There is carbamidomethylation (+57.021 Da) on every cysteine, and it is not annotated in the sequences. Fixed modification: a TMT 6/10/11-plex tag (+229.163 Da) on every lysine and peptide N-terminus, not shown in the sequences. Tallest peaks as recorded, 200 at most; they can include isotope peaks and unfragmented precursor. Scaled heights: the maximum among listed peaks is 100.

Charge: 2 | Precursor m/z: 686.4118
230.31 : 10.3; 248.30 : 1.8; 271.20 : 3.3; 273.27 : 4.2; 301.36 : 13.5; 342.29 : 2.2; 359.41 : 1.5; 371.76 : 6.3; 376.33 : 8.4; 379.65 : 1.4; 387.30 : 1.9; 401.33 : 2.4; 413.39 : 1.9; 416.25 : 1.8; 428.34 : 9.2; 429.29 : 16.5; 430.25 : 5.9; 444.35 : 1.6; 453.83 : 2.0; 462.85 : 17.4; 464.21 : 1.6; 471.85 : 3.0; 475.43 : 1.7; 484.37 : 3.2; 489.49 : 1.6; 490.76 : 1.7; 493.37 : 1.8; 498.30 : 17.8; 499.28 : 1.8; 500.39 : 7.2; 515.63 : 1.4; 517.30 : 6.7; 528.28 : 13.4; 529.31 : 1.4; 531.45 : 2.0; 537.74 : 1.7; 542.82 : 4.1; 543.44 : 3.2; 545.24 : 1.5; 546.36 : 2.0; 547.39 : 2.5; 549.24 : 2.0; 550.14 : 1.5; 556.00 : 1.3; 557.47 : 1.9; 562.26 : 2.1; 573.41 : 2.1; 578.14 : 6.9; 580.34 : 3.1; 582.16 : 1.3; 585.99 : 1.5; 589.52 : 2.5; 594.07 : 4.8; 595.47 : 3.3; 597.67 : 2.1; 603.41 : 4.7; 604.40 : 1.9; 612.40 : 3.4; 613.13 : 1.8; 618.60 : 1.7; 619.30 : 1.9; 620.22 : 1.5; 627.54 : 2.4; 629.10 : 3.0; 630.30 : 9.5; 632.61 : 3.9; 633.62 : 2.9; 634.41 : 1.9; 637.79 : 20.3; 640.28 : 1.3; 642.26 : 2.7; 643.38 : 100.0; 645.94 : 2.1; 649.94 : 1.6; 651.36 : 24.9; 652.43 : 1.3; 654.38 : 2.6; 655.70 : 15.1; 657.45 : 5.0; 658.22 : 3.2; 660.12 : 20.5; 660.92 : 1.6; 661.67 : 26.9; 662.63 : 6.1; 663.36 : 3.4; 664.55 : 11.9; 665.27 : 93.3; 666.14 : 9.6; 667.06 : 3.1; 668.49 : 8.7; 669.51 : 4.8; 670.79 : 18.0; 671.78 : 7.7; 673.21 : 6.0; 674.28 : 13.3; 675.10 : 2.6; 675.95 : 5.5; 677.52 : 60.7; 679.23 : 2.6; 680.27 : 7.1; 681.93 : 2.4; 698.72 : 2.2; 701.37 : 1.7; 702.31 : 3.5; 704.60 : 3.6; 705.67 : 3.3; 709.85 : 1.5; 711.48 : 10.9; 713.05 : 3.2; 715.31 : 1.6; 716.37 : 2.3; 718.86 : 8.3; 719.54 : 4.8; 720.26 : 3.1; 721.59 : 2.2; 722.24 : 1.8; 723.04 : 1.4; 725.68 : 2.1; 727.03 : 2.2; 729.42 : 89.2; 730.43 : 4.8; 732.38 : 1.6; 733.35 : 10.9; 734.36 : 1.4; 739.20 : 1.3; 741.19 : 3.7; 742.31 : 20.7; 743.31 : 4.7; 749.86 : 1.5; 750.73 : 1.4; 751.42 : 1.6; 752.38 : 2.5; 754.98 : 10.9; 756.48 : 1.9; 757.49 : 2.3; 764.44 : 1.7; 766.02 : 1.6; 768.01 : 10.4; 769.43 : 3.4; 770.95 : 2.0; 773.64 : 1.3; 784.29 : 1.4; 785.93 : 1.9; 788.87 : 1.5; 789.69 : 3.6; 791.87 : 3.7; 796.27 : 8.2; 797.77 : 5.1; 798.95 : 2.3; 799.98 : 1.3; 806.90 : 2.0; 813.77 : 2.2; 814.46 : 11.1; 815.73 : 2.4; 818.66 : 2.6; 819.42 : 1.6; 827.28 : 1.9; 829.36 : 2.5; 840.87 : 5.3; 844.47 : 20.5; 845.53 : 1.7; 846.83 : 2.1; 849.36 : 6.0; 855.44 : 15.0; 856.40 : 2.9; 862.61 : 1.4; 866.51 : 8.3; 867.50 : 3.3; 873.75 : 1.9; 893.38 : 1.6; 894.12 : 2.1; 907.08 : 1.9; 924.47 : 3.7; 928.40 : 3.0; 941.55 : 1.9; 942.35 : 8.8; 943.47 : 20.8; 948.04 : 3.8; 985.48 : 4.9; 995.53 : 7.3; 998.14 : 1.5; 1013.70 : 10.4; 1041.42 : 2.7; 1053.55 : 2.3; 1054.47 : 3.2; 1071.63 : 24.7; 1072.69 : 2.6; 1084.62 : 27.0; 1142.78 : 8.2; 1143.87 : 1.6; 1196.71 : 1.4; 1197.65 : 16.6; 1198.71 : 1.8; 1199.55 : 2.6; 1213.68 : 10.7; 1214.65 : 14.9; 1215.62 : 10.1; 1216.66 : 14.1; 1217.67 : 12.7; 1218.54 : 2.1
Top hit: AQVDVLSAALR - 0.99
Modifications: only the fixed ones; Matched intensity: 37%; Bonds covered: 10 of 10; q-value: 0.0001; Protein: Serine/threonine-protein phosphatase 4 regulatory subunit 1 (Ppp4r1, Q8K2V1); Species: Mus musculus; Neutral mass: 1370.809 Da; Order not fixed by the main ion series: none
Annotation: a1 at 273.27, a2 at 401.33, b2 at 429.29, y4 at 430.25, y5 at 517.30, b3 at 528.28, b3 13C at 529.31, y6-H2O at 612.40, y6 at 630.30, b4 at 643.38, prec-H2O++ at 677.52, y7 at 729.42, y7 13C at 730.43, b5 at 742.31, b5 13C at 743.31, y8 at 844.47, y8 13C at 845.53, b6 at 855.44, b6 13C at 856.40, b7-H2O at 924.47, y9 at 943.47, b8-H2O at 995.53, b8 at 1013.70, y10-H2O at 1053.55, y10 at 1071.63, y10 13C at 1072.69, b9 at 1084.62, b10 at 1197.65, b10 13C at 1198.71

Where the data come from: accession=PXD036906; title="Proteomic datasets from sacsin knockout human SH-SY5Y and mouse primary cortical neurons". The sample analysed here came from Mus musculus. Proteins were subjected to digestion with trypsin. Peptide fragmentation: CID. Fragments were measured at unit resolution, so match them within 0.5 m/z.